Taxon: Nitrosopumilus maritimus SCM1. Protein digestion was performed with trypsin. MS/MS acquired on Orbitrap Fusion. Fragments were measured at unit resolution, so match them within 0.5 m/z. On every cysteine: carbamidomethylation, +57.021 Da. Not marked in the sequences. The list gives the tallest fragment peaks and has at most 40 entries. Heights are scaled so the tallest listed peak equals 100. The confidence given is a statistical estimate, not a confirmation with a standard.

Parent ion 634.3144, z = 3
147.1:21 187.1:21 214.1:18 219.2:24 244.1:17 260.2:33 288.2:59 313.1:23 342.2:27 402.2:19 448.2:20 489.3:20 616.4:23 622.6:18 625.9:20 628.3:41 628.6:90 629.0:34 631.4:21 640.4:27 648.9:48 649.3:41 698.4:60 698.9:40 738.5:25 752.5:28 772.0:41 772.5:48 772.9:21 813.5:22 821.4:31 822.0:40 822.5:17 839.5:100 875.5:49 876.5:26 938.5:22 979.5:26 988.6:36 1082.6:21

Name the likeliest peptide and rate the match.
QMVFVGNHIEDQENLK, probability 99%

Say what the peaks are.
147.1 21 y1
187.1 21 ?
214.1 18 ?
219.2 24 ?
244.1 17 ?
260.2 33 y2 or b2
288.2 59 ?
313.1 23 ?
342.2 27 b3-NH3
402.2 19 ?
448.2 20 b8-H2O++
489.3 20 b4-NH3
616.4 23 ?
622.6 18 ?
625.9 20 ?
628.3 41 ?
628.6 90 precursor-H2O+++
629.0 34 ?
631.4 21 y5
640.4 27 ?
648.9 48 y11++
649.3 41 ?
698.4 60 y12++
698.9 40 ?
738.5 25 ?
752.5 28 ?
772.0 41 y13++
772.5 48 ?
772.9 21 ?
813.5 22 ?
821.4 31 y14++ or b14++
822.0 40 ?
822.5 17 ?
839.5 100 ?
875.5 49 y7
876.5 26 y7 isotope
938.5 22 ?
979.5 26 ?
988.6 36 y8
1082.6 21 ?

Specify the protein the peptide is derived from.
ABC-type phosphate/phosphonate transport system periplasmic component-like protein (Nmar_0250, A9A318), residues 249 to 264.

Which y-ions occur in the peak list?
y1, y5, y7, y8, y11, y12 and y13.